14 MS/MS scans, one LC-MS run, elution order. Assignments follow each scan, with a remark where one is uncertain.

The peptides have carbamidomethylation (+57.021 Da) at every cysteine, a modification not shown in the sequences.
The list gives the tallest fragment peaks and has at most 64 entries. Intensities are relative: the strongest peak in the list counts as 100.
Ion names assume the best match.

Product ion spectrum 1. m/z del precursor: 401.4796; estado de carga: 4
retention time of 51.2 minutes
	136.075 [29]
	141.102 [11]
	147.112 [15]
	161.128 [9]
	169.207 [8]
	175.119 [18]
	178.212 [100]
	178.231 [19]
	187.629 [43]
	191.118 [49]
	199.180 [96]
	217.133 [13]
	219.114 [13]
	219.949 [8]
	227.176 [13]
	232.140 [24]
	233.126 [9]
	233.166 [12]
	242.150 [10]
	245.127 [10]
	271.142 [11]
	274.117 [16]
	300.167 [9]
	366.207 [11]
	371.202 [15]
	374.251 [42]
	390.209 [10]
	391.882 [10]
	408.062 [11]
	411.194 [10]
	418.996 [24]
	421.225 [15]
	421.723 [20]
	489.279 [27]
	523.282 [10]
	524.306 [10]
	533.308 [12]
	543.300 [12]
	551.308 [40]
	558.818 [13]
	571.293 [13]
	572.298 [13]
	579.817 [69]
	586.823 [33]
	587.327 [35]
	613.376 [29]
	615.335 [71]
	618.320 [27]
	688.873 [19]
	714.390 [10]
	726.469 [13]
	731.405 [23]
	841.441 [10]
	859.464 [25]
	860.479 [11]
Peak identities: 147.11: y1 +K; 374.25: y3 +RA; 187.63: y3²⁺; 841.44: b7; 421.23: b7²⁺; 579.82: b10²⁺ +FGL; 615.34: b11²⁺ +A; 571.29: b10-NH3²⁺; 242.15: int(GLA)
Ranked matches: {"GELK[GG]LADFGLARAK": "60%", "GELKLADFGLARAK[GG]": "10%"}
The fragments leave the site open.

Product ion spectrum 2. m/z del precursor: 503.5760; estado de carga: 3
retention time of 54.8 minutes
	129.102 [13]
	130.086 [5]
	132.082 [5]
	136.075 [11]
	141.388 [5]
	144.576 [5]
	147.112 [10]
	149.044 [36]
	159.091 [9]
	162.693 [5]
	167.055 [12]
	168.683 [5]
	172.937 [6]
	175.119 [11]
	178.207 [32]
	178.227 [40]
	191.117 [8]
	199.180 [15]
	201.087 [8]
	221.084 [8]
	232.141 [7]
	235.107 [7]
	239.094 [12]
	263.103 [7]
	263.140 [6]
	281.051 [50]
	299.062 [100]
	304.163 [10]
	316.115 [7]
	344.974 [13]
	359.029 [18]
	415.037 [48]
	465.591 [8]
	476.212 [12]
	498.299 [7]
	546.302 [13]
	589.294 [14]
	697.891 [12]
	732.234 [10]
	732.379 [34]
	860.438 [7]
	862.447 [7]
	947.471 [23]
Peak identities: 175.12: y1 +R; 304.16: y2 +E; 546.30: y3 +K[GG]; 732.38: y4 +W; 860.44: y5 +Q; 947.47: y6 +S; 263.10: b2 +FD; 235.11: a2; 159.09: immonium W
Ranked matches: {"FDAEVSQWK[GG]ER": "99%"}

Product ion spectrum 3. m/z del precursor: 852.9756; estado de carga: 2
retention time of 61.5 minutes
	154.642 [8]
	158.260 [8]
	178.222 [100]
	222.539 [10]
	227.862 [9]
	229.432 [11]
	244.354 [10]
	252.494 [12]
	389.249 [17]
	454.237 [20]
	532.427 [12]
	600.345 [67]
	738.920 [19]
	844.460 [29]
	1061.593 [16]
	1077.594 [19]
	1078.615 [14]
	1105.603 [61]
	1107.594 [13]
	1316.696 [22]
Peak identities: 389.25: y2 +K[GG]K; 600.35: y4 +PN; 738.92: y11²⁺; 1105.60: b9; 1316.70: b11 +PN; 844.46: precursor-NH3²⁺; 454.24: int(PNK[GG])
Ranked matches: {"LDFLRPYTVPNK[GG]K": "80%", "LDFLRPYTVPNKK[GG]": "10%"}
The fragments leave the site open.

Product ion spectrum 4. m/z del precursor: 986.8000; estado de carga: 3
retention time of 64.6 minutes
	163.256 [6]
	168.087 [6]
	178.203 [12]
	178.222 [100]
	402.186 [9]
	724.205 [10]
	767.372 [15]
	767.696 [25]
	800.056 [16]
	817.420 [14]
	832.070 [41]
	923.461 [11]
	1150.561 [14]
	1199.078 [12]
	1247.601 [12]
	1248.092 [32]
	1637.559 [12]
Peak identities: 817.42: y12²⁺; 923.46: y14²⁺ +PD; 1150.56: y18²⁺; 1199.08: y19²⁺ +P; 1247.60: y20²⁺ +P; 1248.09: b21-H2O²⁺
Ranked matches: {"SYDVPPPPMEPDHPFYSNISK[GG]DRR": "60%"}

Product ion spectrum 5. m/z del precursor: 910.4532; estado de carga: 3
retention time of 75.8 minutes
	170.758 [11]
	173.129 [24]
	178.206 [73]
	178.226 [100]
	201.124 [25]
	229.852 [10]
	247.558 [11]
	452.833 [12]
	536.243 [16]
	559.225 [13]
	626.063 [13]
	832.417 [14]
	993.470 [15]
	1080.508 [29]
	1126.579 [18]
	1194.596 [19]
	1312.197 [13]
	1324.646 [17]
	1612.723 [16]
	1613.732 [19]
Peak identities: 536.24: y4; 993.47: y7 +SQK[GG]; 1080.51: y8 +S; 1324.65: y10 +ML; 1612.72: y13 +GCA; 201.12: b2 +TV; 173.13: a2; 1613.73: y13 iso1
Ranked matches: {"TVLQTQALYVGCAMLSSQK[GG]TQCK": "90%"}

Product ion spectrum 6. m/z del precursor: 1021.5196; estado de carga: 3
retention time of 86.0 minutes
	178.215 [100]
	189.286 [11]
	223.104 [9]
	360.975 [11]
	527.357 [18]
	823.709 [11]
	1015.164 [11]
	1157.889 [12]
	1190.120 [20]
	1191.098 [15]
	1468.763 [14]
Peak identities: 527.36: y5; 1468.76: y12; 1190.12: y20²⁺
Ranked matches: {"NNNDILPNSQEELLYSSK[GG]QSFPGILK": "60%"}

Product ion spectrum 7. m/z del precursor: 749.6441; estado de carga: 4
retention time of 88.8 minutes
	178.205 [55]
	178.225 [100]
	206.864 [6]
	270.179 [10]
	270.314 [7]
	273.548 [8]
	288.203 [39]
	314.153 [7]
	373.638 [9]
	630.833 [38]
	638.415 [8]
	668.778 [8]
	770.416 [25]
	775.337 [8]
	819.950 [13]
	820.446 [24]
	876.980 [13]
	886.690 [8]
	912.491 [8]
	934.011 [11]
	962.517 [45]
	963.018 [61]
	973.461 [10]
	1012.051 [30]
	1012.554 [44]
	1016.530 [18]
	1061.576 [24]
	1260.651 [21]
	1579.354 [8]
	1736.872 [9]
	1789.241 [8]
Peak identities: 288.20: y2 +LR; 1012.55: y9; 770.42: y13²⁺; 819.95: y14²⁺ +V; 934.01: y16²⁺ +DL; 962.52: y17²⁺ +G; 1012.05: y18²⁺ +V; 1061.58: y19²⁺ +V; 775.34: b7; 973.46: b9 +VV; 314.15: b3-H2O; 820.45: y14²⁺ iso1; 963.02: y17²⁺ iso1
Ranked matches: {"MSINAEEVVVGDLVEVK[GG]GGDRIPADLR": "90%"}

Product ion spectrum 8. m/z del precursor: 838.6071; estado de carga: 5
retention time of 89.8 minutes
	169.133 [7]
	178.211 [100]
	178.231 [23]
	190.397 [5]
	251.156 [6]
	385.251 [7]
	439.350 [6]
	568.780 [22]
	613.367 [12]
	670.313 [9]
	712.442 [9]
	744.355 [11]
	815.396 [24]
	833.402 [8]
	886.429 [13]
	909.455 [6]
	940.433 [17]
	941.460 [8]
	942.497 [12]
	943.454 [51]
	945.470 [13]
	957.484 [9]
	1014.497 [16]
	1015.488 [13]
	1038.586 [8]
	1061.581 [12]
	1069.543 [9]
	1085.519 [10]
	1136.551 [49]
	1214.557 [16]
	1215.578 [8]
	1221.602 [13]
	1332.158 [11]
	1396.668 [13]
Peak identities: 940.43: y8; 1136.55: y10 +PV; 568.78: y10²⁺; 942.50: b8
Ranked matches: {"SK[GG]GHGFITPADGGPDIFLHISDVEGEYVPVEGDEVTYK": "60%"}

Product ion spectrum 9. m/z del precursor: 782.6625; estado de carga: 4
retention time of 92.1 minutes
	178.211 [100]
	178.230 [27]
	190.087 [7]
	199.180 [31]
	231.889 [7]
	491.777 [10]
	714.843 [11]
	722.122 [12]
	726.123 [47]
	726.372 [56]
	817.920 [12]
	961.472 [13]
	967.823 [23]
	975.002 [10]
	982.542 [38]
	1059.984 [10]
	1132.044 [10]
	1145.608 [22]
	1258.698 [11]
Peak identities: 982.54: y8; 491.78: y8²⁺; 1145.61: y9 +Y; 1258.70: y10 +I; 967.82: y24³⁺; 726.12: y24⁴⁺; 199.18: a2; 726.37: y24⁴⁺ iso1
Ranked matches: {"LIPDSIGK[GG]DIEKACQSIYPLHDVFVR": "30%", "LIPDSIGKDIEK[GG]ACQSIYPLHDVFVR": "30%"}
The fragments leave the site open.

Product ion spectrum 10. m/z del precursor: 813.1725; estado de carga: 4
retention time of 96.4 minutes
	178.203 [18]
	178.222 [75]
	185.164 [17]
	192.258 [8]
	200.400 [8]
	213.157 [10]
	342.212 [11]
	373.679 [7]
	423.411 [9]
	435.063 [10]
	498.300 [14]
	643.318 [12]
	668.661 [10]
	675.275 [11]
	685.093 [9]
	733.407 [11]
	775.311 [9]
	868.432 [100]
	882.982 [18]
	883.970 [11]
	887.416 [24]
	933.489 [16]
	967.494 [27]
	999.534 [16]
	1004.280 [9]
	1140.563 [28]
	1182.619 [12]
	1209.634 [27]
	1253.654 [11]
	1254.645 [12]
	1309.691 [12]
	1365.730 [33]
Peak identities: 643.32: y5; 868.43: y7 +PQ; 967.49: y8 +V; 1209.63: y9 +K[GG]; 1365.73: y11 +GV; 882.98: y16²⁺; 933.49: y17²⁺ +T; 213.16: b2 +VI; 887.42: b8; 1140.56: b11 +PVG; 1253.65: b12 +L; 1182.62: b23-H2O²⁺; 185.16: a2; 342.21: int(VK[GG]); 498.30: int(VGVK[GG])
Ranked matches: {"VIMGEEVEPVGLMTGSGVVGVK[GG]VPQFSFSR": "90%"}

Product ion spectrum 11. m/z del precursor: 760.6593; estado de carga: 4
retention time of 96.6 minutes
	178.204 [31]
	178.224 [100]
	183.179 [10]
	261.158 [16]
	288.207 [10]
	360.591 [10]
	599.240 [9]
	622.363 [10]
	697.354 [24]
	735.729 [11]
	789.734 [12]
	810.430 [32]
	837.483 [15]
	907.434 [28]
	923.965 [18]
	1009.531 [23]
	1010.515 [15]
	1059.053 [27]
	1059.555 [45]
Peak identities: 622.36: y6; 837.48: y14²⁺; 1009.53: y17²⁺ +DND; 1059.05: y18²⁺ +V; 697.35: b6; 810.43: b7 +I; 1059.56: y18²⁺ iso1
Ranked matches: {"DLKPENILVDNDFHIK[GG]IADLGLASFK": "50%", "DLKPENILVDNDFHIKIADLGLASFK[GG]": "10%"}
The fragments leave the site open.

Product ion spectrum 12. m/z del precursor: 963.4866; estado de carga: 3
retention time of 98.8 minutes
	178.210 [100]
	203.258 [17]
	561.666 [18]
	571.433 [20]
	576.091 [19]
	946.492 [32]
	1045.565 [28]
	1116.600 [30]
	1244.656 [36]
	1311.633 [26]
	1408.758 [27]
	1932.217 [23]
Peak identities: 946.49: y9; 1045.57: y10 +V; 1116.60: y11 +A; 1244.66: y13 +GA
Ranked matches: {"DLNK[GG]SINPDEAVAYGAAVQAAILMGDK": "60%"}

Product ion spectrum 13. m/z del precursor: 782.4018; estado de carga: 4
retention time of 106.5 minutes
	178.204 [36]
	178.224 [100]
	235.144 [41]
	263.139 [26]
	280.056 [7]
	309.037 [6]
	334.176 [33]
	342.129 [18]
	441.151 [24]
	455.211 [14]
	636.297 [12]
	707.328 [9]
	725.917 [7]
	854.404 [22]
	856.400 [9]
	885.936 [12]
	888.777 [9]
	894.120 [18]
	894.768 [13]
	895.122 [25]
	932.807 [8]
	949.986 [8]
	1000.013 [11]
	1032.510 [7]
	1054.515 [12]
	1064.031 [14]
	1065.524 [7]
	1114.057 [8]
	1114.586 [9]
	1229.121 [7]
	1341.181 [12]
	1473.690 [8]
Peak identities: 636.30: y5; 707.33: y6 +A; 854.40: y7 +F; 1054.52: y9 +TV; 885.94: y14²⁺; 949.99: y15²⁺ +K; 1064.03: y17²⁺ +EV; 894.12: y22³⁺; 263.14: b2 +VY; 334.18: b3 +A; 235.14: a2; 342.13: int(PED); 455.21: int(LPED)
Ranked matches: {"VYALPEDLVEVKPK[GG]MVM[Oxidation]TVFACLMGR": "50%", "VYALPEDLVEVKPK[GG]M[Oxidation]VMTVFACLMGR": "30%", "VYALPEDLVEVK[GG]PKM[Oxidation]VMTVFACLMGR": "5%"}
The fragments leave the site open.

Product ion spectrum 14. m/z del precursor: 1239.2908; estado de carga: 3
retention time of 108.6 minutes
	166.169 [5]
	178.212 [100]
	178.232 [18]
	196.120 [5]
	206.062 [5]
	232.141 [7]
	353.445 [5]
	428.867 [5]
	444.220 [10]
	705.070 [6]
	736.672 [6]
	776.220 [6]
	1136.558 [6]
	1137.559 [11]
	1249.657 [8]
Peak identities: 232.14: y2 +GR; 444.22: y4 +PD; 1136.56: y10; 1249.66: y11 +L
Ranked matches: {"LCYVGYNIEQEQK[GG]LALETTVLVESYTLPDGR": "60%"}

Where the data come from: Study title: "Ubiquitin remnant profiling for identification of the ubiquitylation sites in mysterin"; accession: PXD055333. Organism(s): Homo sapiens. enzyme=trypsin. These are HCD spectra acquired on Orbitrap Fusion Lumos.